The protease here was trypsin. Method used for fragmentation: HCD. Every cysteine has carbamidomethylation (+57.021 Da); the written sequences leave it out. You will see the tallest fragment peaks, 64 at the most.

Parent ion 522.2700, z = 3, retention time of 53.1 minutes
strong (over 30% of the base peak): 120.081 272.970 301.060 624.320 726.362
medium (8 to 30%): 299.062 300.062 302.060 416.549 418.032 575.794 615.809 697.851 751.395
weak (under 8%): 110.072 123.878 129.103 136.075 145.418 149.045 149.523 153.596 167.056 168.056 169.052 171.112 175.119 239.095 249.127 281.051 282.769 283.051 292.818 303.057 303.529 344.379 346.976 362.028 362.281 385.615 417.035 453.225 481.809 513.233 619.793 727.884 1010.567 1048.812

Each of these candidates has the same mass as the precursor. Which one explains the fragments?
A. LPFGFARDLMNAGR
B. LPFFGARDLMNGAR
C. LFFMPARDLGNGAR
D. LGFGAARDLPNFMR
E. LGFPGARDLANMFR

E, sequence LGFPGARDLANMFR. Ion types: b and y; matched: 3 for A, 2 for B, 2 for C, 6 for D and 8 for E.

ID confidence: strong, 90%
Interpreted peaks: 120.081 -> imm. F, 171.112 -> b2, 175.119 -> y1, 416.549 -> y11+++, 453.225 -> y3, 575.794 -> y10++, 615.809 -> y11-NH3++, 624.320 -> y11++, 697.851 -> y12++, 726.362 -> y13++, 751.395 -> y6